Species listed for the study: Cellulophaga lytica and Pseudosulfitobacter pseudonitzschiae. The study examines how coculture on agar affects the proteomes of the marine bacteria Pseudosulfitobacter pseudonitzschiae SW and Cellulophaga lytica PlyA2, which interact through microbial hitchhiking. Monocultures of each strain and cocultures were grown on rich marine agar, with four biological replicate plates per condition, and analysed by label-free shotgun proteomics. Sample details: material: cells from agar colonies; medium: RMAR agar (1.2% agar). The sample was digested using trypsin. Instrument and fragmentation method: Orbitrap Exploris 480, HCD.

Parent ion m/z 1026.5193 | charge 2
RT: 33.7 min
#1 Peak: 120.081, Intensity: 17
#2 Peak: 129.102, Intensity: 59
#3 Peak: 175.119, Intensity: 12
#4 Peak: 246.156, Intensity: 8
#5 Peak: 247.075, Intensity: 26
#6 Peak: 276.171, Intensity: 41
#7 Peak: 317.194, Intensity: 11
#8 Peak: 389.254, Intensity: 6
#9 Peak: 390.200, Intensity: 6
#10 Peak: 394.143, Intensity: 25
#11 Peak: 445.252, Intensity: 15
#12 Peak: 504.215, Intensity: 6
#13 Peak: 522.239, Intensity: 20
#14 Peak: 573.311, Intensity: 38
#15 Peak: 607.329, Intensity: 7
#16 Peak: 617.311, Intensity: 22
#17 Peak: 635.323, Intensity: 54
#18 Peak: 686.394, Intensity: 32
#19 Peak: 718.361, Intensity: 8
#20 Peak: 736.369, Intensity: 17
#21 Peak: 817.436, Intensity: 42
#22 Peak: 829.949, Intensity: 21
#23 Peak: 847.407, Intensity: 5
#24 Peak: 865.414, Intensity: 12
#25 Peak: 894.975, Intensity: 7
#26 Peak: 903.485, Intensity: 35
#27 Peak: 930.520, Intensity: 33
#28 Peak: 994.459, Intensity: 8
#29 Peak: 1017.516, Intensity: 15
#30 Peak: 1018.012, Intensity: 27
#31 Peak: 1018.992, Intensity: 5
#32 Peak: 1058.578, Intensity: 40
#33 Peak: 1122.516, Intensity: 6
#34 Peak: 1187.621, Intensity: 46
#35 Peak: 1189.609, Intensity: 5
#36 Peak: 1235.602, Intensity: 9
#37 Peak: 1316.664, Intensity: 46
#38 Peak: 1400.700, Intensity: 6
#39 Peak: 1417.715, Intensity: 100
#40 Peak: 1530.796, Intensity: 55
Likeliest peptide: MDFKLTEEQLMIQQAAR
Confidence: almost certain, 99%
Modifications: none | Elemental formula: C88H146N24O28S2 | Monoisotopic mass: 2051.0180 Da | Bonds covered: 15 of 16 | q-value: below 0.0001 | Source protein: Cyclohex-1-ene-1-carbonyl-CoA dehydrogenase (Celly_2036, F0RDU7) | Residues: 1-17 | Neutral mass: 2051.024 Da | Order not fixed by the main ion series: M1-D2
Fragment assignments: 175.119 is y1, 246.156 is y2, 317.194 is y3, 445.252 is y4, 573.311 is y5, 686.394 is y6, 817.436 is y7, 930.520 is y8, 1058.578 is y9, 1187.621 is y10, 1316.664 is y11, 1417.715 is y12, 1530.796 is y13, 829.949 is y14++, 903.485 is y15++, 247.075 is b2, 394.143 is b3, 522.239 is b4, 635.323 is b5, 736.369 is b6, 865.414 is b7, 994.459 is b8, 1122.516 is b9, 1235.602 is b10, 894.975 is y15-NH3++, 617.311 is b5-H2O, 718.361 is b6-H2O, 847.407 is b7-H2O, 607.329 is a5, 1017.516 is precursor-H2O++, 1018.012 is precursor-NH3++, 276.171 is FK internal, 389.254 is FKL internal, 120.081 is Imm-F